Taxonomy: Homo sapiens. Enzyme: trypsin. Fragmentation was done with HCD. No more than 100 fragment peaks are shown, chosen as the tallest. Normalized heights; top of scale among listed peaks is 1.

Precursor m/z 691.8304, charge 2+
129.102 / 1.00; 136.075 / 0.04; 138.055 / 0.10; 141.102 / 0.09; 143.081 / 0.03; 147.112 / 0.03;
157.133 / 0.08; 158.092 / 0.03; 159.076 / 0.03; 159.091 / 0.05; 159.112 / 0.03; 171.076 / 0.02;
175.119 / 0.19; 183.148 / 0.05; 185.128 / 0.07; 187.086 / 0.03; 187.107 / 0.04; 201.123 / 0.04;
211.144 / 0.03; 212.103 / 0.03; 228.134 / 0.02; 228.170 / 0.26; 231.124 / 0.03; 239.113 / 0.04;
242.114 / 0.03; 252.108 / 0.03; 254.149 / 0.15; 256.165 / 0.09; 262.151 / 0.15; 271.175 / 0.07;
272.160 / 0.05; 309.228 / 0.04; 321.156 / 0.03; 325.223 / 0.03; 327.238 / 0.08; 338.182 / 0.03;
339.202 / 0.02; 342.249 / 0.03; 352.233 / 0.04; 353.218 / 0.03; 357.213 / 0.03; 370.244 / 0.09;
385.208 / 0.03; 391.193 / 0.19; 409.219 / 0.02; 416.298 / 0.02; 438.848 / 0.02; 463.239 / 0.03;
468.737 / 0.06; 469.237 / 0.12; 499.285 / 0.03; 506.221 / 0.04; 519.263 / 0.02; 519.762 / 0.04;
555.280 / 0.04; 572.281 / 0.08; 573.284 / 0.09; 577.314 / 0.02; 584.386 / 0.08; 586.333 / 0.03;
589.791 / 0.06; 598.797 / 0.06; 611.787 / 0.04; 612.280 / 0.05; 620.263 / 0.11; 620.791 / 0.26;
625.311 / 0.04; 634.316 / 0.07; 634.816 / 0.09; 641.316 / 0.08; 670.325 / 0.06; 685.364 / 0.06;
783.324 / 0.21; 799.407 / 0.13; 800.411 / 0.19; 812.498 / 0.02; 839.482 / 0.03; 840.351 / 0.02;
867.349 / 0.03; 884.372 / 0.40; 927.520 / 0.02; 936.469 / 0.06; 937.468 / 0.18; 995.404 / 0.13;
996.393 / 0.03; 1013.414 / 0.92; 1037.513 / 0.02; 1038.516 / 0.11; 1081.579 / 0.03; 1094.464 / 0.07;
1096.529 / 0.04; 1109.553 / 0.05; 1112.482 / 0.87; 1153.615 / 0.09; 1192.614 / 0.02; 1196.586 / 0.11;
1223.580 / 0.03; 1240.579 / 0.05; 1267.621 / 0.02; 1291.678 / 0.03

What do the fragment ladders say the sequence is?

Given a precursor m/z of 691.8304 and a charge of 2+, the neutral mass equals 1381.646 Da.

y series, reading in from the C-terminus, initial value water plus a proton (19.018):
y1 175.119: +156.101 = R
y2 262.151: +87.032 = S
y3 391.193: +129.042 = E
y4 506.221: +115.028 = D
y5 620.263: +114.042 = N
y6 783.324: +163.061 = Y
y7 884.372: +101.048 = T
y8 1013.414: +129.042 = E
y9 1112.482: +99.068 = V
y10 1240.579: +128.097 = K
From the final y ion to the full peptide (MH+): 142.07 = a gap consistent with A + A

b series, N-terminal end first, starting from the mass of a proton (1.007):
b ion 143.081: +142.074 = a gap consistent with A + A
b ion 271.175: +128.094 = K
b ion 370.244: +99.069 = V
b ion 499.285: +129.041 = E

Sequence with mass gaps: [gap 142.074]KVETYNDESR.

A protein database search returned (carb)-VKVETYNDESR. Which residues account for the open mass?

Gap 142.074 -> (carb)-V (142.074)
Calculated mass 1381.647 Da; observed 1381.646 Da.

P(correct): 0.99
What each peak is:
imm. Y 136.075
b1 143.081
y1-17 158.092
y1 175.119
int(KV) 228.170
b2-17 254.149
y2 262.151
b2 271.175
int(KVE-18) 339.202
a3 342.249
b3-18 352.233
b3-17 353.218
int(KVE) 357.213
b3 370.244
y3 391.193
b4 499.285
y4 506.221
y10-18^2 611.787
y10-17^2 612.280
y5 620.263
y10^2 620.791
y6 783.324
y7-17 867.349
y7 884.372
y8-18 995.404
y8-17 996.393
y8 1013.414
y9-18 1094.464
y9 1112.482
y10 1240.579